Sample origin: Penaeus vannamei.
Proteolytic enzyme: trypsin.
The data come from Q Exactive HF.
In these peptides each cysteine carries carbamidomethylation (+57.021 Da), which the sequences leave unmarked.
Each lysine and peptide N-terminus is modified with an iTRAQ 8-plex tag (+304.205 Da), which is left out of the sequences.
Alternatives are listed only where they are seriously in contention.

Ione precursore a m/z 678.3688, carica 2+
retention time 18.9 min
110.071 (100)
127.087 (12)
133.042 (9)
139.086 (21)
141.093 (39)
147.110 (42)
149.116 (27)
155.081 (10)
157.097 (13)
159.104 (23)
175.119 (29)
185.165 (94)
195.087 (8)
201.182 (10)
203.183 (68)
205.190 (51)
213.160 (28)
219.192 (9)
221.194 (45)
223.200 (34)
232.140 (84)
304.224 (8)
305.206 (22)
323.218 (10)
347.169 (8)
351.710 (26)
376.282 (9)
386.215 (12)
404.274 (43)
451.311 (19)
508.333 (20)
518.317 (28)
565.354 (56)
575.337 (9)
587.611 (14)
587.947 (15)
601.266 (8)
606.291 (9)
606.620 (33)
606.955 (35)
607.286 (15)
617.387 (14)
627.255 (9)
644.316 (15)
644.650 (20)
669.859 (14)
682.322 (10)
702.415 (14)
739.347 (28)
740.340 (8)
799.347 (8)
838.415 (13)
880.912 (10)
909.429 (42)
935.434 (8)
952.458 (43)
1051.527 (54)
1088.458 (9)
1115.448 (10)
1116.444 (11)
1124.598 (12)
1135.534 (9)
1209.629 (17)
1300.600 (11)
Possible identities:
  VNVGPTHDGR	very high
Modified residues: only the fixed ones
Molecular formula: C50[13C]7H94N19[15N]O18
Calculated mass: 1354.7260 Da
Error: -2.2 ppm
Explained intensity: 24%
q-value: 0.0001
Protein match: Putative alpha-L-fucosidase (C7M84_010471, A0A3R7PGP7)
Neutral mass: 1354.723 Da
Termini: one end was not made by the enzyme
Peak identities: 110.07 immonium H | 175.12 y1 | 232.14 y2 | 347.17 y3 | 376.28 a1 | 617.39 b3 | 669.86 precursor-NH3^2+ | 682.32 y6 | 739.35 y7 | 838.42 y8 | 935.43 y9-NH3 | 952.46 y9 | 1124.60 b8